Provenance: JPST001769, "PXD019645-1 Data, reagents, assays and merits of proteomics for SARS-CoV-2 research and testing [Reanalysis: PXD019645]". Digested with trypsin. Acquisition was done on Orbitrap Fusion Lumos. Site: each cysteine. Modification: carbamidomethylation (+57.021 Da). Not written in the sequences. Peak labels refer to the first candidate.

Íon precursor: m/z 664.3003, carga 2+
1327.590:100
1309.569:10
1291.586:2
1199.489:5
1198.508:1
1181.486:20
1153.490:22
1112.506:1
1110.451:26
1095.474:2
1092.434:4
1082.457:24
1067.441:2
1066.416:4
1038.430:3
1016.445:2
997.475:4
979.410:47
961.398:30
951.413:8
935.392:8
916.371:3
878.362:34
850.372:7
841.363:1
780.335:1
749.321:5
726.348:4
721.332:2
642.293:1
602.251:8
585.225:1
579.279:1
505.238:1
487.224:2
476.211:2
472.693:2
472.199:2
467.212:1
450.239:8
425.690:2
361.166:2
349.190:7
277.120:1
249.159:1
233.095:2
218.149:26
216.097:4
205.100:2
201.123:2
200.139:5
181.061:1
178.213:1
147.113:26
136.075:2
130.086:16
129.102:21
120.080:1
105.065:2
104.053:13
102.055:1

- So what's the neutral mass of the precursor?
  Neutral mass = 2 × (m/z − 1.00728) = 1326.586 Da.

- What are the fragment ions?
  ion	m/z
y1 +K	147.113
y2 +A	218.149
y3 +M	349.190
y4 +T	450.239
y5 +E	579.279
y6 +F	726.348
y8 +RD	997.475
y9 +D	1112.506
b2 +SQ	216.097
b4 +DR	487.224
b5 +D	602.251
b6 +F	749.321
b7 +E	878.362
b8 +T	979.410
b9 +M	1110.451
b10 +A	1181.486
y1-18	129.102
y1-17	130.086
y2-18	200.139
y2-17	201.123
y9-17	1095.474
b5-17	585.225
b8-18	961.398
b9-18	1092.434
a7	850.372
a8	951.413
a9	1082.457
a10	1153.490
precursor	1327.590
internal-TM-28	205.100
internal-TM	233.095
internal-FE	277.120
immonium E	102.055
immonium M	104.053
immonium F	120.080

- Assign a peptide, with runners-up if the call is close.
  SQDRDFETMAK
Reliability: secure, 99%